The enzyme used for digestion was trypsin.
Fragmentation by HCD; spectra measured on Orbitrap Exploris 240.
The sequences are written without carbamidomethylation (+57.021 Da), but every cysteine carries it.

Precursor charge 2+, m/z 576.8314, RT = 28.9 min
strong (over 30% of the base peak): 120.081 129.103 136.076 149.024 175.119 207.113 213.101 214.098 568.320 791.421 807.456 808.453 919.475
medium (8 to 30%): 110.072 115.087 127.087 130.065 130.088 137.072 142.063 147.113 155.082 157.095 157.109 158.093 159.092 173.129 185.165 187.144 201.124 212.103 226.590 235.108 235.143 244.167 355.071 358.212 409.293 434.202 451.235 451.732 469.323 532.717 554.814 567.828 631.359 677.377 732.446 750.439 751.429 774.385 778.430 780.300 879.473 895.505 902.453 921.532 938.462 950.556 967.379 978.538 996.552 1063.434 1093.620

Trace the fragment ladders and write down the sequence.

A neutral mass of 1151.648 Da follows from the precursor at m/z 576.8314 with charge 2+.

y series, C-terminal end first, starting from the mass of water plus a proton (19.018):
y1 175.119: +156.101 = R
y 732.446: +557.327 = residues not identified by this step
y 895.505: +163.059 = Y
y 996.552: +101.047 = T
What remains between the final y ion and the whole peptide (MH+)? 156.10 = R

b ladder as read from the N-terminus, with a proton (1.007) as the base:
b 631.359: +630.352 = residues not identified by this step
b 778.430: +147.071 = F
b 879.473: +101.043 = T
b 978.538: +99.065 = V
Step from the last b ion to MH+ less water: 156.11 = R

Given the precursor mass, the b ion at 631.359 and the y ion at 732.446 break bonds that are 210.14 apart: possibly L/I + P (order not shown)

From these steps alone: RTY[210.14 Da]FTVR.

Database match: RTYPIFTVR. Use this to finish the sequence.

210.14: PI, 210.137 by calculation
The whole peptide comes to 1151.645 Da, against 1151.648 measured.

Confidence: confident
Peaks accounted for: 120.081 [immonium F], 136.076 [immonium Y], 157.109 [y1-H2O], 158.093 [y1-NH3], 175.119 [y1], 358.212 [y3-NH3], 567.828 [prec-H2O++], 568.320 [prec-NH3++], 631.359 [b5], 732.446 [y6], 778.430 [b6], 879.473 [b7], 895.505 [y7], 978.538 [b8], 996.552 [y8]